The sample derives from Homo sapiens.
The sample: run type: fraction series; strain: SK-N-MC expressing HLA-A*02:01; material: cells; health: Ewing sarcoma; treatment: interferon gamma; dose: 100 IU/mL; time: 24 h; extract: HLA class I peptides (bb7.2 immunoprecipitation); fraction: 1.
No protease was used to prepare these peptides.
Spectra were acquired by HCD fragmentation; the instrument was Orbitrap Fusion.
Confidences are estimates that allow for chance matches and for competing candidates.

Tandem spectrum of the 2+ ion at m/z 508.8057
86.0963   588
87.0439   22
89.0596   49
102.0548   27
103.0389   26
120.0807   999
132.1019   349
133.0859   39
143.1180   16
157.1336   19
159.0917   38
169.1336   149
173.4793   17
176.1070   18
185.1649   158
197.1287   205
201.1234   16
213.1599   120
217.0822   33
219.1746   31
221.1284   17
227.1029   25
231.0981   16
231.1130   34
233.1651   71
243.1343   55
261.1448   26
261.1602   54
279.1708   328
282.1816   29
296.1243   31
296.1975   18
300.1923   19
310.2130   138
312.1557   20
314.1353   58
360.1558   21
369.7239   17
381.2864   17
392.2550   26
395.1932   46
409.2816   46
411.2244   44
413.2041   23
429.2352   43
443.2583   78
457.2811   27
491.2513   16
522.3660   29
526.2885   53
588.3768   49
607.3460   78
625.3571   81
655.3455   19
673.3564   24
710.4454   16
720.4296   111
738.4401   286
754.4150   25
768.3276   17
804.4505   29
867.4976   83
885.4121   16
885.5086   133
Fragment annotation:
* 86.0963 = Imm-L/I
* 102.0548 = Imm-E
* 120.0807 = Imm-F
* 132.1019 = y1
* 169.1336 = internal PV-CO
* 185.1649 = a2
* 197.1287 = internal PV
* 201.1234 = internal LS
* 213.1599 = b2
* 217.0822 = internal SE
* 227.1029 = internal EP
* 261.1602 = y2-H2O
* 279.1708 = y2
* 282.1816 = b3-H2O
* 296.1243 = internal SEP-H2O
* 300.1923 = b3
* 310.2130 = internal PVL
* 314.1353 = internal SEP
* 392.2550 = y3
* 411.2244 = b4-H2O
* 413.2041 = internal SEPV
* 429.2352 = b4
* 457.2811 = internal PVLF
* 526.2885 = b5
* 588.3768 = y5
* 607.3460 = b6-H2O
* 625.3571 = b6
* 710.4454 = a7
* 720.4296 = b7-H2O
* 738.4401 = b7
* 804.4505 = y7
* 867.4976 = b8-H2O
* 885.5086 = b8
Putative peptide: VLSEPVLFL, confident, 99%
Elemental formula: C50H81N9O13 | Calculated mass: 1015.5954 Da | Intensity explained: 83% | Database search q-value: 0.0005 | Source protein: Oxaloacetate tautomerase FAHD1, mitochondrial (FAHD1, Q6P587) | Protein positions: 35-43 | Neutral mass: 1015.597 Da